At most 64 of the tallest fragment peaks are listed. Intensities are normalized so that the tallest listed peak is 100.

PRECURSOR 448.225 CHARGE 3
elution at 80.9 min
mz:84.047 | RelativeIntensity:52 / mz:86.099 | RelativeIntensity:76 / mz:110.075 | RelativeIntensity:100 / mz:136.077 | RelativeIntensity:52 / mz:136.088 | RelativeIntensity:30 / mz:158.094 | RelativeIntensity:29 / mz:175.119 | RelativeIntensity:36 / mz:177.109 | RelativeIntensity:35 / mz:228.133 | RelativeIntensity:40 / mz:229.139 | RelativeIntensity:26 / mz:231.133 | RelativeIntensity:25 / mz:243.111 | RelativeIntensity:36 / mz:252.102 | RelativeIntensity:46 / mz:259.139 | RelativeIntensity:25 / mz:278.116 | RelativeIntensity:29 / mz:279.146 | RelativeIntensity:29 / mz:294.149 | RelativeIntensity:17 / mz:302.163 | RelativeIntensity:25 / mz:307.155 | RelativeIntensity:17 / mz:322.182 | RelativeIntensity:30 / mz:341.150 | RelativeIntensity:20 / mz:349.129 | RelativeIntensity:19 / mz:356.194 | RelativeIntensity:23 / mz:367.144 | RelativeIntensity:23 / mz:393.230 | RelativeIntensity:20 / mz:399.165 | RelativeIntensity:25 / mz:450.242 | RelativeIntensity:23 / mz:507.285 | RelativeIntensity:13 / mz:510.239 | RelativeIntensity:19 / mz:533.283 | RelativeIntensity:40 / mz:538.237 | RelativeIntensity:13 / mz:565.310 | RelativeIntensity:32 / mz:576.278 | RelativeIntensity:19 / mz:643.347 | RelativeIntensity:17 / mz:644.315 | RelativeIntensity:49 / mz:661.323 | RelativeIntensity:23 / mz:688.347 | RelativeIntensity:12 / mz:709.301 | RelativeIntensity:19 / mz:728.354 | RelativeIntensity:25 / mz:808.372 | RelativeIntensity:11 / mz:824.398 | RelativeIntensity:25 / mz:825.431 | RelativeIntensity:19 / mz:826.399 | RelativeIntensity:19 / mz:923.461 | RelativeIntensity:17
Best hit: INQVYQM(ox)GFAR, confident, 98%
Mods: oxidation on M7; Elemental formula: C59H91N17O17S; Theoretical neutral mass: 1341.6500 Da; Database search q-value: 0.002; From protein: Hop family outer membrane protein HopI (hopI, A0A7K1P1D7); Species: Helicobacter pylori; Observed mass: 1341.653 Da; Residues whose order the peaks leave open: I1-N2, V4-M7, F9-A10
Fragment ions:
y1: 175.119
y3: 393.230
y4: 450.242
b2: 228.133
b3: 356.194
y1-NH3: 158.094
y5-CH4SO: 533.283
int(VYQM(ox)): 538.237
L/I immonium: 86.099
Y immonium: 136.077

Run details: Conditions of this sample: organism: Helicobacter pylori. Proteins were digested with trypsin.